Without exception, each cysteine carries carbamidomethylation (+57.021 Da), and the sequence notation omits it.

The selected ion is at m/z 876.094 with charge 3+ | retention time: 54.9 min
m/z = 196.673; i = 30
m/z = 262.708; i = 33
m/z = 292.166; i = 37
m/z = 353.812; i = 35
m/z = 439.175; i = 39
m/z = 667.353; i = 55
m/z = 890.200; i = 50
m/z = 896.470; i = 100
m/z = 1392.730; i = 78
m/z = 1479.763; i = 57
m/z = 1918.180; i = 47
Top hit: GSQFTYGDYKSPNTAITQMTFLR (tentative, 60%)
Measured neutral mass: 2625.260 Da
Explained peaks: 292.166 [int YK], 667.353 [y5], 896.470 [y7], 1392.730 [y12], 1479.763 [y13]

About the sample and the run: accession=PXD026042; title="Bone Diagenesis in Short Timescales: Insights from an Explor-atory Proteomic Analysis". The sample is from Rattus rattus. Exploratory bottom-up proteomics of rat limb bones to see how post-mortem conditions affect bone protein decay over short forensic timescales. Whole carcasses and excised fleshed limbs were exposed on a plastic surface, and defleshed bones were buried in soil. Samples were retrieved at intervals over 28 weeks, with 0-week controls. Conditions of this sample: material: limb bone; extract: acid-insoluble guanidine hydrochloride extract. Protease used: trypsin. MS used: Q Exactive HF.